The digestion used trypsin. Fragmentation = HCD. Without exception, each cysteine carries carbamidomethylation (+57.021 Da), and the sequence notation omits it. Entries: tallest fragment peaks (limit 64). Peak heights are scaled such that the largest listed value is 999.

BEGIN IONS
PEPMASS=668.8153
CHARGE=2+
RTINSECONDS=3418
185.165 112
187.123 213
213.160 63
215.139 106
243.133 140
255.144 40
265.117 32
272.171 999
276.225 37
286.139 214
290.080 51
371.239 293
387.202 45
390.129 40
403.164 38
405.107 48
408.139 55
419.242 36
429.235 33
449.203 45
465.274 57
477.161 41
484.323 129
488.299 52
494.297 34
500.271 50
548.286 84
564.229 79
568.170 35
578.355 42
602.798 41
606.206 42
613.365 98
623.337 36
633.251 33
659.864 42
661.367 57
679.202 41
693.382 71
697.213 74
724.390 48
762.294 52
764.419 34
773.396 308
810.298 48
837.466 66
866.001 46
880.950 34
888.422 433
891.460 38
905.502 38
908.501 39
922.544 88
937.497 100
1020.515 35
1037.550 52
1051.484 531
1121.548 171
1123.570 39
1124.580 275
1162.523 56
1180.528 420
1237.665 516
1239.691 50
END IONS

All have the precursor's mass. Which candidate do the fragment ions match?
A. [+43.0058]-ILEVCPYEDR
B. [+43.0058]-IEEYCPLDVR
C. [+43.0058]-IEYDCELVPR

Option: C; peptide: [+43.0058]-IEYDCELVPR. Counting the matched b and y ions gives 2 for A, 4 for B and 12 for C.

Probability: 0.99
Fragment assignments: 185.165: internal-LV-28 | 213.160: internal-LV | 215.139: internal-EL-28 | 243.133: internal-EL | 255.144: y2-17 | 272.171: y2 | 286.139: b2 | 290.080: internal-CE | 371.239: y3 | 387.202: y6(2+) | 390.129: internal-EYD-18 | 403.164: internal-CEL | 405.107: internal-DCE | 408.139: internal-EYD | 449.203: b3 | 484.323: y4 | 564.229: b4 | 568.170: internal-EYDC | 613.365: y5 | 773.396: y6 | 888.422: y7 | 1051.484: y8 | 1180.528: y9